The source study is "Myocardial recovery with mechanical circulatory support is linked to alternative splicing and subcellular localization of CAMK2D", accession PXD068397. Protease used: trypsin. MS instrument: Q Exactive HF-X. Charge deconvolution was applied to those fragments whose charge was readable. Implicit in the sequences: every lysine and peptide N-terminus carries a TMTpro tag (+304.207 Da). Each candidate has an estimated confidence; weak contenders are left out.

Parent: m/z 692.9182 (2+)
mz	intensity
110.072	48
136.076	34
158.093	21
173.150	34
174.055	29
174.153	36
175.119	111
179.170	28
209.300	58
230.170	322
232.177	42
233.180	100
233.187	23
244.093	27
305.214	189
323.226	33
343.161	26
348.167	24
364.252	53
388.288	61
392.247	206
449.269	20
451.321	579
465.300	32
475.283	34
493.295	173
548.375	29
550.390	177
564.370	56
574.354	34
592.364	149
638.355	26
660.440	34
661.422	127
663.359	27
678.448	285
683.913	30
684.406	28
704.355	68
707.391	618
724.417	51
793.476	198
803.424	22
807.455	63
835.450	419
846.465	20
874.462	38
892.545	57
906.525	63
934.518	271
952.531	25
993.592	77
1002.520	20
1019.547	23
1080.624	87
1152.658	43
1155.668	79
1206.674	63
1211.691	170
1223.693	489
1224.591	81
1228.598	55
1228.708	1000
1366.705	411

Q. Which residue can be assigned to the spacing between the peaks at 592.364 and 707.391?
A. The gap comes to 115.027. The residue that fits is aspartate (D), residue mass 115.027.

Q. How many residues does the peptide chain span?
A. 7 residues long.

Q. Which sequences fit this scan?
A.
1. STVDQVK (very high)

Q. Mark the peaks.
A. 707.391: b4 | 451.321: y1 | 835.450: b5 | 678.448: y3 | 934.518: b6 | 392.247: b1 | 793.476: y4 | 305.214: cleaved tag | 550.390: y2 | 493.295: b2 | 592.364: b3 | 661.422: y3-NH3 | 993.592: y6 | 906.525: a6 | 807.455: a5 | 892.545: y5 | 564.370: a3 | 364.252: a1 | 475.283: b2-H2O | 574.354: b3-H2O | 660.440: y3-H2O | 465.300: a2 | 683.913: precursor-H2O++ | 684.406: precursor-NH3++ | 244.093: internal DQ | 343.161: internal VDQ

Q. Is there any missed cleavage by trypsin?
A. No.